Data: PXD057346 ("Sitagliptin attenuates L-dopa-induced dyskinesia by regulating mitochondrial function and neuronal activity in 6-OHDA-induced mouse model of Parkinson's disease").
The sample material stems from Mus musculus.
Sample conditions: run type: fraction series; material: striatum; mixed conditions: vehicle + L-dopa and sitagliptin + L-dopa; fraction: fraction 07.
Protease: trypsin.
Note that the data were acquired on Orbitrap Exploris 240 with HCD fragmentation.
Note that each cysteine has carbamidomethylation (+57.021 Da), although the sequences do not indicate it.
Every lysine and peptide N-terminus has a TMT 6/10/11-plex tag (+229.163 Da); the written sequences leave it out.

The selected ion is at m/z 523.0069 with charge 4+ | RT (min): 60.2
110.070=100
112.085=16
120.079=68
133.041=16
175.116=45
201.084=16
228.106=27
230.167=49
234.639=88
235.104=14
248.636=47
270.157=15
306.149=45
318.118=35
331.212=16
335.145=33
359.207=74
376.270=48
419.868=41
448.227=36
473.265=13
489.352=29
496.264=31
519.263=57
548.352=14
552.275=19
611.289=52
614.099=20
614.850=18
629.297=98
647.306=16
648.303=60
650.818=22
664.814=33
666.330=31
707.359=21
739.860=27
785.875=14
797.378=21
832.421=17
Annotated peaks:
m/z 110.070: imm. H
m/z 112.085: imm. R-17
m/z 120.079: imm. F
m/z 133.041: imm. C(cam)
m/z 175.116: y1
m/z 201.084: int EA
m/z 230.167: cleaved tag
m/z 248.636: b2^2
m/z 306.149: b3^2
m/z 318.118: y2-17
m/z 331.212: a1
m/z 335.145: y2
m/z 359.207: b1
m/z 419.868: b8^3
m/z 448.227: y3
m/z 496.264: b2
m/z 519.263: y4
m/z 552.275: y9^2
m/z 611.289: b3
m/z 629.297: b8^2
m/z 648.303: y5
m/z 664.814: b9^2
m/z 666.330: y11^2
m/z 739.860: y12^2
m/z 785.875: b11^2
m/z 797.378: y13^2
m/z 832.421: y7
Candidate: EHDFLDRDAIEALCR
How sure: confident
Runners-up: -
Modified residues: only the fixed ones | Elemental formula: C86[13C]4H142N25[15N]O29S | Monoisotopic mass: 2088.0261 Da | Cleavages seen: 12 of 14 | Protein: Rho GTPase-activating protein 7 (Dlc1, Q9R0Z9) | Residues: 50-64 | Precursor neutral mass: 2087.998 Da